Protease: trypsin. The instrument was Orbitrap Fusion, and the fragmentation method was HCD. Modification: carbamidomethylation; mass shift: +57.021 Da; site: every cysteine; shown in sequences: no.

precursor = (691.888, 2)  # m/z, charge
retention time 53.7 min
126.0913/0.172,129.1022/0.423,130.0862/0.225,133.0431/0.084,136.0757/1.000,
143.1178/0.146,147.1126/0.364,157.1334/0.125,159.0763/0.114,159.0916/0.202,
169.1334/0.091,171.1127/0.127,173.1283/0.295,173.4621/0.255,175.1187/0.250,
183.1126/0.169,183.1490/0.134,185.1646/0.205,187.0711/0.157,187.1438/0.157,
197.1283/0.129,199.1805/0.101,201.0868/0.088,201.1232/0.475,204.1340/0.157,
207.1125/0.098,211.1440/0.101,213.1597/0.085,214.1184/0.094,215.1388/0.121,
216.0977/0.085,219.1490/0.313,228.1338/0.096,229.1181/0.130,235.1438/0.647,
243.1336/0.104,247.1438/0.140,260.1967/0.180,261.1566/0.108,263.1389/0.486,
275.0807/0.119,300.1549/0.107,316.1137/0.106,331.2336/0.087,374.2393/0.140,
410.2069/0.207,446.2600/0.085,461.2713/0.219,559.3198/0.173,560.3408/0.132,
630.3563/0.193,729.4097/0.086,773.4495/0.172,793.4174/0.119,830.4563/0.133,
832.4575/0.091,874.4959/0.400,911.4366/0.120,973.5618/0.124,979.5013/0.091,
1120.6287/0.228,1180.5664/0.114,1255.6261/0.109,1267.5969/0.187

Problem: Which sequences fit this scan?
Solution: YVFVTGGVVSGLGK
Probability: 99%
Other possibilities: nothing close

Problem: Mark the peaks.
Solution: immonium Y 136.0757, a2+ 235.1438, b2+ 263.1389, y1-H2O+ 129.1022, y10+ 874.4959, y1+ 147.1126, y12+ 1120.6287, y1-NH3+ 130.0862, y5+ 461.2713, b3+ 410.2069, y9+ 773.4495, y2+ 204.1340, y4+ 374.2393, y6+ 560.3408, y11+ 973.5618, internal-GLG 228.1338, internal-GGV 214.1184, internal-TGG 216.0977

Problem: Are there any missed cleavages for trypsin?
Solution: Missed cleavages: none.

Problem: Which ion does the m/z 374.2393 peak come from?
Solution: m/z 374.2393 represents y4+, namely the last 4 residues (GLGK), charge 1+.